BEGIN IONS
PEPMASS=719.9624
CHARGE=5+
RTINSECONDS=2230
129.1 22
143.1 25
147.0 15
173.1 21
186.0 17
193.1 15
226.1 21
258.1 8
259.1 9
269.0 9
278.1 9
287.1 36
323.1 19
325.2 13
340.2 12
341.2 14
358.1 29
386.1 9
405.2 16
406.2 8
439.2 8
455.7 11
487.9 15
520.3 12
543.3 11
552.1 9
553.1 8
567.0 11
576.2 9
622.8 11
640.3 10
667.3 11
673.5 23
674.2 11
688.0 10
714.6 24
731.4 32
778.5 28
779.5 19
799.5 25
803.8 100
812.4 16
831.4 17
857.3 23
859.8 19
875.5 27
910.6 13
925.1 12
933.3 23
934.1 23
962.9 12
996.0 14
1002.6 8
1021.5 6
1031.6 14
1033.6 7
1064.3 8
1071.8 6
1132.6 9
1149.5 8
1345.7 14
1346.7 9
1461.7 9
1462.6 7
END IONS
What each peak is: 129.1 (y1-H2O+), 147.0 (y1+), 173.1 (b2+), 258.1 (y2-H2O+), 259.1 (a3+ or y2-NH3+), 269.0 (b3-H2O+), 287.1 (b3+), 341.2 (y5++), 386.1 (b4+), 439.2 (y3+), 552.1 (y4+), 673.5 (y11++), 778.5 (y6+), 859.8 (b16++), 875.5 (y7-H2O+ or y15++), 925.1 (y24+++), 996.0 (y26+++), 1021.5 (y8+), 1132.6 (y9-NH3+), 1149.5 (y9+), 1345.7 (y11+), 1346.7 (y11+ M+1)
Ranking:
  GDNVPQVNGENTERHAQPPPLPVQKDPELYEK	near certain, 99%
Monoisotopic mass: 3594.7703 Da; Precursor error: +1.5 ppm; Intensity explained: 32%; Bonds covered: 14 of 31; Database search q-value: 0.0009; Source protein: SR-related and CTD-associated factor 8 (Scaf8, Q6DID3); Location: 1205-1236

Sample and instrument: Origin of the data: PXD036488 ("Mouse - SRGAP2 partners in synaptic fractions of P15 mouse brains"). The sample comes from Mus musculus. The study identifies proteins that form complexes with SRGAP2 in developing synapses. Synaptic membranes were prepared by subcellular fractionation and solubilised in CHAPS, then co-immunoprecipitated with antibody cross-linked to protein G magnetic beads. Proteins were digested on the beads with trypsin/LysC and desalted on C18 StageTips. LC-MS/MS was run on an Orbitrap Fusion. Conditions of this sample: strain: Swiss; material: brain synaptic membrane fraction; time: postnatal day 15; extract: co-immunoprecipitation, on-bead tryptic digest. The proteins were cleaved with trypsin. Mass spectrometer Orbitrap Fusion, fragmentation HCD. MS2 resolution: low (0.5 m/z tolerance).